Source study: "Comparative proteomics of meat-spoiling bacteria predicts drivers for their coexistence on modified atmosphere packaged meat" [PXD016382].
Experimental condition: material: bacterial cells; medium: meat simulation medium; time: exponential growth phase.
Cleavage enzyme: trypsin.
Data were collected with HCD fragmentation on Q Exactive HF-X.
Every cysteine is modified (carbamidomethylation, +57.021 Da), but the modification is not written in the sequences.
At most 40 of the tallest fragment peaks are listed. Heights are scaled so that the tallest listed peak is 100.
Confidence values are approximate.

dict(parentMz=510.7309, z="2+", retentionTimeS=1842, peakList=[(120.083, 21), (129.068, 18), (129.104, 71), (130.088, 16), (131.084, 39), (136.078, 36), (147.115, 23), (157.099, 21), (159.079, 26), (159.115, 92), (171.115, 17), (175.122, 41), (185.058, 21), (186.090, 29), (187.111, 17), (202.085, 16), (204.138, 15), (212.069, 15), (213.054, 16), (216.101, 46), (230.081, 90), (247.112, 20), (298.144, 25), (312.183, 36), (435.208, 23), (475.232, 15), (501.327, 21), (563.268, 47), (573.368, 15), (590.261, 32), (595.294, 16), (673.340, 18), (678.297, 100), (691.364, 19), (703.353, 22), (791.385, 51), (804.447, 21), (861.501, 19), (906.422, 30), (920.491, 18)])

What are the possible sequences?
DNIDQMER (prob. 99%)

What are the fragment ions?
175.122 [y1], 202.085 [a2], 212.069 [b2-H2O], 213.054 [b2-NH3], 230.081 [b2], 435.208 [y3], 563.268 [y4], 678.297 [y5], 791.385 [y6]

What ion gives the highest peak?
That peak, m/z 678.297, is y5: the last 5 residues (DQMER), charge 1+.

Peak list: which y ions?
y1, y3, y4, y5 and y6.

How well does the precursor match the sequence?
Calculation gives m/z 510.7244, hence an error of +12.8 ppm.